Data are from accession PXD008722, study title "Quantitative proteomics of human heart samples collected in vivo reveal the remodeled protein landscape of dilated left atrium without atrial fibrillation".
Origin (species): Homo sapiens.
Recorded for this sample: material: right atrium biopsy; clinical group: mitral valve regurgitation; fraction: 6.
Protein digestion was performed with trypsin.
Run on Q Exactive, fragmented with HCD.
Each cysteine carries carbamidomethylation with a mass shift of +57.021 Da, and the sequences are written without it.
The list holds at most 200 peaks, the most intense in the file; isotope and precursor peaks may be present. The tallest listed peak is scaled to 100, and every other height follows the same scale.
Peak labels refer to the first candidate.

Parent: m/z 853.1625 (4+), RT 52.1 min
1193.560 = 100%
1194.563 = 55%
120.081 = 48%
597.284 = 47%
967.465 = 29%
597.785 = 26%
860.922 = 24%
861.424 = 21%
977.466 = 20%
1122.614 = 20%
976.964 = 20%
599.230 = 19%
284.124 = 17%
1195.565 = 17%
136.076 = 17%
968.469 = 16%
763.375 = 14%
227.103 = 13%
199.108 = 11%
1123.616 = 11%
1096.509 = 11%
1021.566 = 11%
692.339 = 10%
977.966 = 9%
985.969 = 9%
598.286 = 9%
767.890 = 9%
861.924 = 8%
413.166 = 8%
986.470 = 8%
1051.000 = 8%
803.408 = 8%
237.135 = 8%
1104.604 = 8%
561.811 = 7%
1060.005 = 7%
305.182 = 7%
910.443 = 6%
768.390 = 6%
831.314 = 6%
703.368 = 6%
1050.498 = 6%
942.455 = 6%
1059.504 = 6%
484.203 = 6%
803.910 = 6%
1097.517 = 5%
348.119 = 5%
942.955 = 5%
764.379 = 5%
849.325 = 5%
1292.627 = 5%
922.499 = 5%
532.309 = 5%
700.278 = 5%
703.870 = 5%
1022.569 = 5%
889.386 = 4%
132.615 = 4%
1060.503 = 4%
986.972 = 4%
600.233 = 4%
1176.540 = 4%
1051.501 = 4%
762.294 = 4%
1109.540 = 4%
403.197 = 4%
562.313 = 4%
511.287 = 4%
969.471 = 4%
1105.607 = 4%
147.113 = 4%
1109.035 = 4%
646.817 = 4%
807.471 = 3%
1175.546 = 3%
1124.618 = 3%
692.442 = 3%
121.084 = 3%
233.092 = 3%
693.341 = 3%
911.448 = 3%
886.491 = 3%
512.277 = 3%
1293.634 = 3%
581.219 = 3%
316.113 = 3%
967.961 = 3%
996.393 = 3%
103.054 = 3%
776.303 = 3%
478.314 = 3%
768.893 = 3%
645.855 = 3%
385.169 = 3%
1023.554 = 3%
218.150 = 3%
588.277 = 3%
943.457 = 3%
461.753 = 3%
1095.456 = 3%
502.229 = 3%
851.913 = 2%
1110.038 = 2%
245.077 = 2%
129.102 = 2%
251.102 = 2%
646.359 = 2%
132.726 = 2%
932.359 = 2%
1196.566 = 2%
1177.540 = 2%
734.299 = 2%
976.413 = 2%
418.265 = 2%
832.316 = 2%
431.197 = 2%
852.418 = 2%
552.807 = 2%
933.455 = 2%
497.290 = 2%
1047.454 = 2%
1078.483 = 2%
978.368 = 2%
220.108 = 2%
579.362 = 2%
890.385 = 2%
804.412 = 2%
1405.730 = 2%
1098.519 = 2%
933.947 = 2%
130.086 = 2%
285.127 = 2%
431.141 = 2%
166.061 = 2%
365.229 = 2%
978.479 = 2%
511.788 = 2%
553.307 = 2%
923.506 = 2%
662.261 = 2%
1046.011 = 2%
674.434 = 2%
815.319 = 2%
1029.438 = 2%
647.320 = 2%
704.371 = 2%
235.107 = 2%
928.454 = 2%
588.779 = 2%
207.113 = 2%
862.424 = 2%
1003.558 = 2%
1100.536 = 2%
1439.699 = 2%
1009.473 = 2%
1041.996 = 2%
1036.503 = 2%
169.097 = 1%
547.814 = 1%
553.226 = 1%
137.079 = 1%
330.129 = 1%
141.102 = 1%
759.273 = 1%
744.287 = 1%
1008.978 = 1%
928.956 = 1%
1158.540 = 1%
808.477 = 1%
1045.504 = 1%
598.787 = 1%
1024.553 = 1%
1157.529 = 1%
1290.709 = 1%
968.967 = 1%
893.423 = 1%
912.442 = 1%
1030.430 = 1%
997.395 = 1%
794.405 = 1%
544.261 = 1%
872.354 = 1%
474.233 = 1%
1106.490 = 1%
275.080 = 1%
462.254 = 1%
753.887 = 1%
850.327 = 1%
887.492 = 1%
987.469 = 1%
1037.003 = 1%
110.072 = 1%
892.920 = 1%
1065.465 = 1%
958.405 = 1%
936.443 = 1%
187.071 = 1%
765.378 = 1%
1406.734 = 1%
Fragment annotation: 1193.560 y11, 1194.563 y11+i, 120.081 Imm-F, 597.284 y11^2, 967.465 y9, 597.785 y11^2+i, 860.922 b16^2, 861.424 b16^2+i, 977.466 b18-18^2+i, 1122.614 b10, 976.964 b18-18^2, 599.230 internal-PADEAD, 284.124 internal-PAD, 1195.565 y11+2i, 136.076 Imm-Y, 968.469 y9+i, 763.375 y7, 227.103 internal-PE, 199.108 internal-TP, 1123.616 b10+i, 1096.509 y10, 1021.566 b9, 692.339 y6, 977.966 b18-18^2+2i, 985.969 b18^2, 598.286 y11^2+2i, 767.890 b14^2, 861.924 b16^2+2i, 413.166 internal-PADE, 986.470 b18^2+i, 1051.000 b19-18^2+i, 803.408 b15^2, 237.135 b2, 1104.604 b10-18, 561.811 b10^2, 1060.005 b19^2+i, 305.182 y3, 910.443 y8, 768.390 b14^2+i, 703.368 b13^2, 1050.498 b19-18^2, 942.455 b17^2, 1059.504 b19^2, 484.203 internal-PADEA, 803.910 b15^2+i, 1097.517 y10+i, 942.955 b17^2+i, 764.379 y7+i, 1292.627 y12, 922.499 b8, 532.309 y5, 703.870 b13^2+i, 1022.569 b9+i, 1060.503 b19^2+2i, 986.972 b18^2+2i, 600.233 internal-PADEAD+i, 1176.540 y11-17, 1051.501 b19-18^2+2i, 1109.540 b20^2+i, 562.313 b10^2+i, 511.287 b9^2, 969.471 y9+2i, 1105.607 b10-18+i, 147.113 y1, 1109.035 b20^2, 646.817 y12^2, 807.471 b7, 1175.546 y11-18, 1124.618 b10+2i, 692.442 b6, 121.084 Imm-F+i, 233.092 internal-YS-18, 693.341 y6+i, 911.448 y8+i, 1293.634 y12+i, 316.113 internal-ADE, 478.314 b4, 768.893 b14^2+2i, 645.855 b12^2, 385.169 internal-TPAD, 218.150 y2, 588.277 y11-18^2, 943.457 b17^2+2i, 461.753 b8^2, 502.229 internal-PEGFA, 1110.038 b20^2+2i, 245.077 internal-DE, 129.102 y1-18, 251.102 internal-YS, 646.359 b12^2+i, 1196.566 y11+3i, 1177.540 y11-17+i, 418.265 y4, 552.807 b10-18^2, 933.455 b17-18^2, 579.362 b5, 804.412 b15^2+2i, 1405.730 b13, 1098.519 y10+2i, 130.086 y1-17, 285.127 internal-PAD+i, 431.141 internal-DEAD, 365.229 b3, 511.788 b9^2+i, 553.307 b10-18^2+i, 923.506 b8+i, 662.261 internal-PEGFAC, 674.434 b6-18, 647.320 y12^2+i, 704.371 b13^2+2i, 235.107 internal-SF, 588.779 y11-18^2+i, 207.113 internal-SF-28, 862.424 b16^2+3i, 1003.558 b9-18, 1439.699 y13, 169.097 internal-PA, 137.079 Imm-Y+i, 330.129 internal-DDV, 141.102 internal-PA-28, 808.477 b7+i, 598.787 y11^2+3i, 1290.709 b12, 794.405 b15-18^2, 275.080 internal-CN, 462.254 b8^2+i, 987.469 b18^2+3i, 110.072 Imm-H, 187.071 internal-AD, 765.378 y7+2i, 1406.734 b13+i
Best candidate: VHKLTIDDVTPADEADYSFVPEGFACNLSAK - confident, 99%
Molecular formula: C151H229N37O51S
Theoretical neutral mass: 3408.6184 Da
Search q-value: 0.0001
Protein's organism: Homo sapiens
Observed mass: 3408.621 Da